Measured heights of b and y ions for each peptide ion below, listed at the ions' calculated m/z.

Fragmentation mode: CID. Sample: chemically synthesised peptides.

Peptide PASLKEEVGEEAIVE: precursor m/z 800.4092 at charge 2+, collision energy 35
247.129	6	y2
256.129	1	b3
360.213	4	y3
369.213	4	b4
427.735	1	b8^2
431.250	2	y4
456.245	2	b9^2
497.308	7	b5
520.767	4	b10^2
560.293	6	y5
585.288	12	b11^2
616.306	2	y11^2
620.806	89	b12^2
626.351	10	b6
672.848	3	y12^2
677.348	100	b13^2
689.335	3	y6
716.364	3	y13^2
726.883	69	b14^2
746.357	12	y7
751.883	11	y14^2
755.393	20	b7
845.425	5	y8
854.462	42	b8
911.483	6	b9
974.468	2	y9
1040.526	19	b10
1103.510	3	y10
1169.568	9	b11
1231.605	3	y11
1240.606	21	b12
1353.690	30	b13
1431.721	2	y13
1452.758	1	b14

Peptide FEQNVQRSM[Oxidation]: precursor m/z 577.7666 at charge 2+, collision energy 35
166.053	2	y1
253.085	16	y2
277.118	16	b2
405.177	11	b3
409.186	54	y3
439.711	34	y7^2
451.728	2	b7^2
495.244	4	b8^2
504.232	4	y8^2
519.220	12	b4
537.245	100	y4
618.288	38	b5
636.313	18	y5
746.347	14	b6
750.356	31	y6
878.415	23	y7
902.448	26	b7
989.480	16	b8

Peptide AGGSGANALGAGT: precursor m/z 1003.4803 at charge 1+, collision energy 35
401.178	1	b6
418.230	3	y5
489.267	3	y6
515.221	9	b7
586.258	14	b8
603.310	8	y7
699.342	64	b9
731.368	4	y9
756.363	24	b10
818.400	5	y10
827.401	100	b11
875.422	20	y11
884.422	43	b12
932.443	4	y12

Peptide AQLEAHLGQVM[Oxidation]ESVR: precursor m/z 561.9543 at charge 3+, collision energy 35
200.103	6	b2
313.187	2	b3
361.219	1	y3
368.687	2	y6^2
461.227	1	y8^2
474.749	3	b9^2
490.262	3	y4
517.769	2	y9^2
524.283	4	b10^2
586.298	1	y10^2
597.800	3	b11^2
621.817	4	y11^2
637.297	4	y5
662.322	1	b12^2
686.338	11	y12^2
736.366	3	y6
742.880	100	y13^2
948.490	1	b9

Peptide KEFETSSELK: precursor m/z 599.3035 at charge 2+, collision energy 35
258.145	6	b2
260.197	36	y2
389.239	2	y3
397.201	1	y7^2
405.213	5	b3
470.735	1	y8^2
476.271	5	y4
526.251	1	b9^2
534.256	8	b4
535.256	4	y9^2
563.304	13	y5
635.304	3	b5
664.351	31	y6
722.336	3	b6
793.394	24	y7
809.368	3	b7
938.410	63	b8
940.462	100	y8
1051.494	39	b9
1069.505	99	y9

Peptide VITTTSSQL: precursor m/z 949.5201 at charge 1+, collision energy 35
347.193	2	y3
415.255	1	b4
434.225	3	y4
516.303	12	b5
535.272	15	y5
603.335	14	b6
636.320	35	y6
690.367	16	b7
737.368	37	y7
818.425	100	b8
850.452	1	y8

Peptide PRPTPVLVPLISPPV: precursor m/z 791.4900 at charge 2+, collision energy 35
254.161	1	b2
312.192	75	y3
381.237	2	b7^2
399.224	22	y4
479.298	3	b9^2
512.308	1	y5
535.840	5	b10^2
592.382	4	b11^2
625.392	2	y6
635.898	10	b12^2
648.383	7	b6
684.424	18	b13^2
722.445	62	y7
732.951	5	b14^2
742.964	12	y14^2
761.467	17	b7
821.513	8	y8
860.535	100	b8
934.597	1	y9
957.588	2	b9
1070.672	12	b10
1183.756	68	b11
1270.788	54	b12
1328.819	4	y13